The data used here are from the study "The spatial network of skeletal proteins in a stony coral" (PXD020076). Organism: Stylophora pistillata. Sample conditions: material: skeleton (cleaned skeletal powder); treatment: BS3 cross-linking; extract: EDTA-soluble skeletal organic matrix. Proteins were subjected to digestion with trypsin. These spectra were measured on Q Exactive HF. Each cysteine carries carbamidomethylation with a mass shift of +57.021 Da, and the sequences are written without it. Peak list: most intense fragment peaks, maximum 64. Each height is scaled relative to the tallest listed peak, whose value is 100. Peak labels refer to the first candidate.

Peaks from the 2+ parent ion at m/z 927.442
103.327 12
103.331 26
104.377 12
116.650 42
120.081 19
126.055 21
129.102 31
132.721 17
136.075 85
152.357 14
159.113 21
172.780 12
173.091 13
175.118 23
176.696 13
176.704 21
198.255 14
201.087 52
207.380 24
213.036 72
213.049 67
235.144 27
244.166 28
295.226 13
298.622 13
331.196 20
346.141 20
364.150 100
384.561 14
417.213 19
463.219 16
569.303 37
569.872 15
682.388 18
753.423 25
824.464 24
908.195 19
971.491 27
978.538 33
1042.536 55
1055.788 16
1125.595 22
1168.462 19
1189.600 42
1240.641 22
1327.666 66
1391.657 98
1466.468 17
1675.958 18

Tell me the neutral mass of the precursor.
1852.869 Da, the result of (m/z minus 1.00728) times 2.

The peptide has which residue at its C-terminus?
Residue: lysine (K).

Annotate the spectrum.
244.166,y2 +PK
331.196,y3 +S
569.303,y5 +HT
682.388,y6 +I
753.423,y7 +A
824.464,y8 +A
971.491,y9 +M(ox)
1042.536,y10 +A
1189.600,y11 +F
1391.657,y13 +SD
201.087,b2 +EA
364.150,b3 +Y
463.219,b4 +V
129.102,y1-H2O
978.538,y10-CH4SO
1327.666,y13-CH4SO
346.141,b3-H2O
173.091,a2
120.081,imm F
136.075,imm Y

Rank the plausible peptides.
EAYVSDFAM(ox)AAIHTSPK
Estimated probability: 99%
Lower-ranked matches: none in contention

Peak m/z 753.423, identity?
The ion y7 gives the peak at m/z 753.423; it corresponds to the last 7 residues (AIHTSPK), charge 1+.